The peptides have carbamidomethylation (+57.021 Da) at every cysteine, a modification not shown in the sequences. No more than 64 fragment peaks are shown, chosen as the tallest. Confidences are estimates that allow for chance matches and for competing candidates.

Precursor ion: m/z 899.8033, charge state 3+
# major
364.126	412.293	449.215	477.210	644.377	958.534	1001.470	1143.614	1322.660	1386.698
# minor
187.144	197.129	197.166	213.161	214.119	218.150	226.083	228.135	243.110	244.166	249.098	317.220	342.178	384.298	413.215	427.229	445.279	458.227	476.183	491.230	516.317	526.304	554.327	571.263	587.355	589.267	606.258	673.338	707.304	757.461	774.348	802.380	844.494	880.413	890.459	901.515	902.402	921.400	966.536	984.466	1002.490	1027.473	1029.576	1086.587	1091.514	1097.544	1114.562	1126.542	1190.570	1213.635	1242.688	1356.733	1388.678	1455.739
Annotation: y2 = 218.150 | y3 = 317.220 | y4 = 445.279 | y5 = 516.317 | y6 = 587.355 | y7 = 644.377 | y8 = 757.461 | y9 = 844.494 | y10 = 901.515 | y11 = 958.534 | y12 = 1029.576 | y13 = 1086.587 | y14 = 1143.614 | y15 = 1242.688 | y16 = 1356.733 | b4 = 476.183 | b5 = 589.267 | b7 = 774.348 | b8 = 902.402 | b9 = 1001.470 | b10 = 1114.562 | b11 = 1213.635 | b13 = 1455.739 | b5-H2O = 571.263 | b10-NH3 = 1097.544 | int(VGG) = 214.119 | int(GGAG) = 243.110 | int(VQN) = 342.178 | int(GQQV) = 413.215 | int(LGQQ) = 427.229 | int(SQEL) = 458.227
Top candidate: MSQELGQQVIVQNVGGAGGSLGAAQVAK (prob. 99%)
Molecular formula: C113H193N35O39S; Calculated mass: 2696.3916 Da; Precursor mass error: -1.3 ppm; Explained intensity: 45%; Backbone bonds with an ion: 22 of 27; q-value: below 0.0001; Precursor neutral mass: 2696.388 Da; Order not shown by the fragments: M1-E4, G6-Q7, A27-K28

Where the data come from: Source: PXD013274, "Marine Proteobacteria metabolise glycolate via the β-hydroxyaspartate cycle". Species: Paracoccus denitrificans PD1222. Experimental condition: strain: PD1222; material: cells; time: mid-exponential phase; extract: SDS lysate, tryptic peptides (SP3). For digestion, trypsin was used. Instrument = Q Exactive.